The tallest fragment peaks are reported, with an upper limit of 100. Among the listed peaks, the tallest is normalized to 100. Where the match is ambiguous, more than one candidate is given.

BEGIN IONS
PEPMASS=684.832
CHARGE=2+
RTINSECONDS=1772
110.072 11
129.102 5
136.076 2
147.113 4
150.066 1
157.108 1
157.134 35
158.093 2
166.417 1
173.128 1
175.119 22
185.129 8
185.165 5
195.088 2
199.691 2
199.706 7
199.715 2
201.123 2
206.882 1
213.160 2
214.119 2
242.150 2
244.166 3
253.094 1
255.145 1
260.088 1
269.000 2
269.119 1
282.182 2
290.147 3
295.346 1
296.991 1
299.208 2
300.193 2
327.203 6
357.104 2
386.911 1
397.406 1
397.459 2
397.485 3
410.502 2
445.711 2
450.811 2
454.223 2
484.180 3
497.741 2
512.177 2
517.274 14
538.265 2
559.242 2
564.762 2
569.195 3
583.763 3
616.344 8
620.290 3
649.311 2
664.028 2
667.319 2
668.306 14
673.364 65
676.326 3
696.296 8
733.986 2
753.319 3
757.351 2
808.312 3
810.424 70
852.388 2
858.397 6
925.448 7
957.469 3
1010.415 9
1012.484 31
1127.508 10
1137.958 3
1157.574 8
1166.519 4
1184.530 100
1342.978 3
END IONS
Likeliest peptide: AIGDSDHGVNLDR 99%
Mods: none
Elemental formula: C55H89N19O22
Calculated monoisotopic mass: 1367.6430 Da
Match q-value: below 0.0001
Source protein: Dihydroxyacetone kinase subunit L (dhaL, A0A0B7H270)
Position in protein: 27-39
Neutral mass: 1367.649 Da
Annotated peaks: imm(H) (110.072) | y1-18 (157.108) | a2 (157.134) | y1-17 (158.093) | y1 (175.119) | b2 (185.129) | int. HG (195.088) | int. VN (214.119) | b3 (242.150) | int. DH (253.094) | int. GDS (260.088) | y2 (290.147) | int. VNL (327.203) | y8-18^2+ (454.223) | y9-18^2+ (497.741) | y4 (517.274) | b6 (559.242) | y11-18^2+ (583.763) | y5 (616.344) | y12^2+ (649.311) | a7 (668.306) | y6 (673.364) | b7 (696.296) | b8 (753.319) | y7 (810.424) | b9 (852.388) | y8 (925.448) | y9 (1012.484) | y10 (1127.508) | y11-18 (1166.519) | y11 (1184.530)
Probably mixed in: LVSLVTHEENTK (2+, m/z 685.37): y1 (147.113) | b2 (213.160) | b3 (300.193) | y5 (620.290) | y6 (757.351) | y7 (858.397) | y8 (957.469)

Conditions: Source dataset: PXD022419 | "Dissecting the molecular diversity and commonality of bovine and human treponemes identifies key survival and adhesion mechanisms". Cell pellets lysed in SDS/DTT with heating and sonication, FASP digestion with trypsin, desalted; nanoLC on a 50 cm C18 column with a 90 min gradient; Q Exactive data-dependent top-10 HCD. Recorded for this sample: organism: Treponema phagedenis; material: cell pellet. Peptides were generated by digestion with trypsin. What were the spectra measured on? Q Exactive.